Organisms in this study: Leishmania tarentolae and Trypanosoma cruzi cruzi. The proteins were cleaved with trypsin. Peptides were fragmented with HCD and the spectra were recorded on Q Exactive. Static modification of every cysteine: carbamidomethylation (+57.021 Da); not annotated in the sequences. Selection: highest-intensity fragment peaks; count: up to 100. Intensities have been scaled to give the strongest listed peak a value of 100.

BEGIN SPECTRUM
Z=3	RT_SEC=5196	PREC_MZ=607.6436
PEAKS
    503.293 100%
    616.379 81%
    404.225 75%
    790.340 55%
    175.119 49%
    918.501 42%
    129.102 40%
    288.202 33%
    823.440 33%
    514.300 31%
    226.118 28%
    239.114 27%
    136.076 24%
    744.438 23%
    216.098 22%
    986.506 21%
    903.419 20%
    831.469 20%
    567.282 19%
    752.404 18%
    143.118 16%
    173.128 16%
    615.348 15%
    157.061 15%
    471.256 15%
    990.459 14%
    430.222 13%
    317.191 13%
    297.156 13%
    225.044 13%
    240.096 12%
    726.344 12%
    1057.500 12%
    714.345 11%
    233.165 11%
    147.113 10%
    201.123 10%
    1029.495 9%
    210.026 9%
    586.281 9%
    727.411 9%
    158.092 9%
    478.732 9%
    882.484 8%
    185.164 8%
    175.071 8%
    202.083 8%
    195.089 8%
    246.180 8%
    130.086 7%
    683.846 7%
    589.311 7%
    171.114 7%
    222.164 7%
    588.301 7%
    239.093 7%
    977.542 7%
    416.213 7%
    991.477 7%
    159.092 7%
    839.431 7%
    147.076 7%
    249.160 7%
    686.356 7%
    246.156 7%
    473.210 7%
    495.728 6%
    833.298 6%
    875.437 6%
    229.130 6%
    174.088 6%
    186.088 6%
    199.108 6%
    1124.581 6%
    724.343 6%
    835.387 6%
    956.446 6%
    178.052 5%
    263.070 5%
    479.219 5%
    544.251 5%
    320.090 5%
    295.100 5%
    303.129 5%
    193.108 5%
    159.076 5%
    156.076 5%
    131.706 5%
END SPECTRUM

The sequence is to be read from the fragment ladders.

Precursor neutral mass is 1819.909 Da (m/z 607.6436, charge state 3+).

y series, C-terminal residue first, counted from water plus a proton (19.018):
y1 175.119: +156.101 = R
y2 246.156: +71.037 = A
y3 317.191: +71.035 = A
y4 404.225: +87.034 = S
y5 503.293: +99.068 = V
y6 616.379: +113.086 = L/I
y7 744.438: +128.059 = Q
y8 831.469: +87.031 = S
y9 918.501: +87.032 = S
Beyond the last y ion, up to the whole peptide (MH+): 902.42 = a gap, left open

b-ion ladder, read starting at the N-terminus, from a single proton (1.007):
b ion 471.256: +470.249 = a gap, left open
b ion 586.281: +115.025 = D
b ion 790.340: +204.059 = a gap that may be G + M(+15.99) (this step gives no order)
b ion 903.419: +113.079 = L/I
b ion 990.459: +87.040 = S

These steps get as far as {470.249}D{204.059}LSSQLVSAAR, leaving the gaps open. I and L are not distinguished.

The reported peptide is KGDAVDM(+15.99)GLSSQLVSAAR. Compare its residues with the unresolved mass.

470.249: KGDAV, 470.249 by calculation
204.059: M(+15.99)G, 204.057 by calculation
The peptide's calculated mass is 1819.910 Da.

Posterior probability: 0.99
Peak assignments: 175.119 y1; 246.156 y2; 317.191 y3; 404.225 y4; 503.293 y5; 616.379 y6; 744.438 y7; 831.469 y8; 918.501 y9; 471.256 b5; 586.281 b6; 790.340 b8; 903.419 b9; 990.459 b10; 495.728 b10++; 158.092 y1-NH3; 229.130 y2-NH3; 727.411 y7-NH3; 726.344 b8-CH4SO; 839.431 b9-CH4SO; 143.118 int(AV-CO); 147.076 int(SS-CO); 157.061 int(SS-H2O); 159.076 int(SA); 171.114 int(AV); 173.128 int(LS-CO); 175.071 int(SS); 201.123 int(LS); 216.098 int(SQ); 263.070 int(DM(+15.99)); 303.129 int(SSQ); 320.090 int(DM(+15.99)G); 416.213 int(LSSQ)